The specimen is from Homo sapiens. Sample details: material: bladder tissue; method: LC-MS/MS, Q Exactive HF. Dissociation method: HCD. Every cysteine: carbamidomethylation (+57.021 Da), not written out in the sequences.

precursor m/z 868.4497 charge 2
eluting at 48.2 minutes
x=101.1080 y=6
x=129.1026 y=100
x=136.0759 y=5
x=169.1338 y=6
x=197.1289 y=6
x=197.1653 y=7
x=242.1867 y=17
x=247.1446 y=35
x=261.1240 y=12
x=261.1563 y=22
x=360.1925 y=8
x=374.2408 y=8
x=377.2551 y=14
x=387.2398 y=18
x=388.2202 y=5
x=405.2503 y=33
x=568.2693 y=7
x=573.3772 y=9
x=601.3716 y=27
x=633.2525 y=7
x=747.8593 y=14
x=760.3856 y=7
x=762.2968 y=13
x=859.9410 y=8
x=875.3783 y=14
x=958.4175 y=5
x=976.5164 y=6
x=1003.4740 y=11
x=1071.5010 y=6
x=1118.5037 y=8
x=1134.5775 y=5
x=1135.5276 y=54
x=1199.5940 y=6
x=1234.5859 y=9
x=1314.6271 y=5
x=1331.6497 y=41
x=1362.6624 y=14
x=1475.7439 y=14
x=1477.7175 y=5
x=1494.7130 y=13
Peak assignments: 261.16 [y2 +KN]; 374.24 [y3 +L]; 760.39 [y6 +QEE]; 1135.53 [y9 +PYD]; 568.27 [y9 2+]; 1234.59 [y10 +V]; 1331.65 [y11 +P]; 1494.71 [y12 +Y]; 747.86 [y12 2+]; 242.19 [b2 +KI]; 405.25 [b3 +Y]; 601.37 [b5 +PV]; 976.52 [b8 +PYD]; 1362.66 [b11 +QEE]; 1475.74 [b12 +L]; 1118.50 [y9-NH3]; 1314.63 [y11-NH3]; 387.24 [b3-H2O]; 388.22 [b3-NH3]; 101.11 [a1]; 377.26 [a3]; 573.38 [a5]; 859.94 [parent-NH3 2+]; 169.13 [PV-CO internal]; 197.13 [PV internal]; 261.12 [YP internal]; 360.19 [YPV internal]; 633.25 [PYDQE internal]; 762.30 [PYDQEE internal]; 136.08 [Imm-Y]
Top hit: KIYPVPYDQEELKN
P(correct): 99%
Also possible: none
PTMs: none; Formula: C80H122N18O25; Error: +1.1 ppm; Matched intensity: 68%; Cleavages seen: 7 of 13; From protein: UDP-glucuronosyltransferase 1A6 (UGT1A6, P19224); Residues the ladder does not order: K1-I2, P6-D8, Q9-E11, K13-N14